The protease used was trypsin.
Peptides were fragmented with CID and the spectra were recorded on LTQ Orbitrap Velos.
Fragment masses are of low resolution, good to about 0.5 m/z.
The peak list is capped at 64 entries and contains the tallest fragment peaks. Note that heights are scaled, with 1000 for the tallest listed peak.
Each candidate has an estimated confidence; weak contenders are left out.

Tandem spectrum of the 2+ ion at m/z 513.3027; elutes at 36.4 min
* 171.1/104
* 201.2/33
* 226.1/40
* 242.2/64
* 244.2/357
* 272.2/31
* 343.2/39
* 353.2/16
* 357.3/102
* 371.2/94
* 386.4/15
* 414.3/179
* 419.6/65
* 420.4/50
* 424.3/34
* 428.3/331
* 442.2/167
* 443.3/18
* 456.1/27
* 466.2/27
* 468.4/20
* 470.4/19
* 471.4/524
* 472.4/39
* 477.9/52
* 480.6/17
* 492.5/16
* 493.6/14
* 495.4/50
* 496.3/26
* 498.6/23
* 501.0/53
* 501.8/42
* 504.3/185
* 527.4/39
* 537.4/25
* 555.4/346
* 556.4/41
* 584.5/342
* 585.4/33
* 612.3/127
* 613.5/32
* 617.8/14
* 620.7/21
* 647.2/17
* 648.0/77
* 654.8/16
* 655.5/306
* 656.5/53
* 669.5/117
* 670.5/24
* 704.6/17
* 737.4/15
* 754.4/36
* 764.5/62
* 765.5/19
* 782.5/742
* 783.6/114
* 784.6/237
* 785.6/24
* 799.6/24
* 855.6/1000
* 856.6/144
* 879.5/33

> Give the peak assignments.
b(2) (171.1), y(2)-H2O (226.1), b(3) (242.2), y(2) (244.2), a(4) (343.2), b(4)-H2O (353.2), y(3) (357.3), b(4) (371.2), y(4) (414.3), b(5)-H2O (424.3), y(9)(2+) (428.3), b(5) (442.2), b(5)+i (443.3), y(5) (471.4), y(5)+i (472.4), y(10)(2+) (477.9), precursor-H2O(2+) (504.3), a(6) (527.4), b(6)-H2O (537.4), b(6) (555.4), b(6)+i (556.4), y(6) (584.5), y(6)+i (585.4), b(7) (612.3), b(7)+i (613.5), y(7) (655.5), y(7)+i (656.5), b(8) (669.5), b(8)+i (670.5), b(9)-H2O (764.5), b(9)-H2O+i (765.5), b(9) (782.5), b(9)+i (783.6), y(8) (784.6), y(8)+i (785.6), y(9) (855.6), y(9)+i (856.6), b(10) (879.5)

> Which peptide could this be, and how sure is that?
AVAEALGGLPK
Match probability: 0.99